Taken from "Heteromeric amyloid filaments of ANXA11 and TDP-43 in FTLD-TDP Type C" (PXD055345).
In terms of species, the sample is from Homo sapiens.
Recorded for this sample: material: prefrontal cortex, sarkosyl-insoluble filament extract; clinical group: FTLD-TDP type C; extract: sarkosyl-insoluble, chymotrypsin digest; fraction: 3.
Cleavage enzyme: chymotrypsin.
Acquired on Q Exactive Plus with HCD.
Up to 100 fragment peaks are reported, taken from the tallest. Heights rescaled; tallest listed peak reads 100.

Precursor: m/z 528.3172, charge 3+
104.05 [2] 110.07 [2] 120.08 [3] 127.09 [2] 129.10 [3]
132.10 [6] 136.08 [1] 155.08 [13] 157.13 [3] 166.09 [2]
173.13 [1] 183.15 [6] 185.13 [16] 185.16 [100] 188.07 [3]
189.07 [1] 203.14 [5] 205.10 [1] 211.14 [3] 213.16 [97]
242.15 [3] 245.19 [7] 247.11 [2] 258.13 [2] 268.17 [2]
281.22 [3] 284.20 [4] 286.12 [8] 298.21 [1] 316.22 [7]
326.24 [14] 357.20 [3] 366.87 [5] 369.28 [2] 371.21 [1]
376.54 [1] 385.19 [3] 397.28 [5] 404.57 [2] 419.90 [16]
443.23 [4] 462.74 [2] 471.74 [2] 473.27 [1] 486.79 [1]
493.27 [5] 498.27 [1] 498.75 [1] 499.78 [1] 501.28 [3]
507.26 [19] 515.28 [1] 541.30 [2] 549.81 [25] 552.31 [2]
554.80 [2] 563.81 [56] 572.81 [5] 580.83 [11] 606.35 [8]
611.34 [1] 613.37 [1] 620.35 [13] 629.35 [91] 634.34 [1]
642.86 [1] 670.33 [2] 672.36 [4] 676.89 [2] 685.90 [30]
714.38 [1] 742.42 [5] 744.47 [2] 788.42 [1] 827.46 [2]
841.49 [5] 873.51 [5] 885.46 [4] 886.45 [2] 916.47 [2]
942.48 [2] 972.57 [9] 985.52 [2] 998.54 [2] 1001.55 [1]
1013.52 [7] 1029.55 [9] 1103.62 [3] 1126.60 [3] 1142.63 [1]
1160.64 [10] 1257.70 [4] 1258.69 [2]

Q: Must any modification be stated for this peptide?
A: None.

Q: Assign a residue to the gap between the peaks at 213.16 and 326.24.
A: Observed 113.08, residue mass 113.08, matched to leucine or isoleucine (L/I).

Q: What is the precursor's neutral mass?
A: In daltons, 1581.930, from (m/z − 1.00728) × 3.

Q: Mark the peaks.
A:
- y1 +L, 132.10
- y2 +I, 245.19
- y3 +A, 316.22
- y7, 744.47
- y8 +E, 873.51
- y9 +V, 972.57
- y9^2, 486.79
- y10 +M, 1103.62
- y10^2, 552.31
- y11 +G, 1160.64
- y11^2, 580.83
- y12 +P, 1257.70
- y12^2, 629.35
- y12^3, 419.90
- y13^2 +L, 685.90
- b2 +LV, 213.16
- b3 +L, 326.24
- y3-H2O, 298.21
- y11-H2O, 1142.63
- y12-H2O^2, 620.35
- y13-H2O^2, 676.89
- a2, 185.16
- internal PG-CO, 127.09
- internal PG, 155.08
- internal AI-CO, 157.13
- internal LP-CO, 183.15
- internal AI, 185.13
- internal LP, 211.14
- internal GAI, 242.15
- internal LPG, 268.17
- internal PGM, 286.12
- internal PGMV, 385.19
- internal ERSK, 501.28
- internal PGMVER, 670.33
- Imm-M, 104.05

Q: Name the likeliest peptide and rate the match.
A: LVLPGMVERSKGAIL (99%)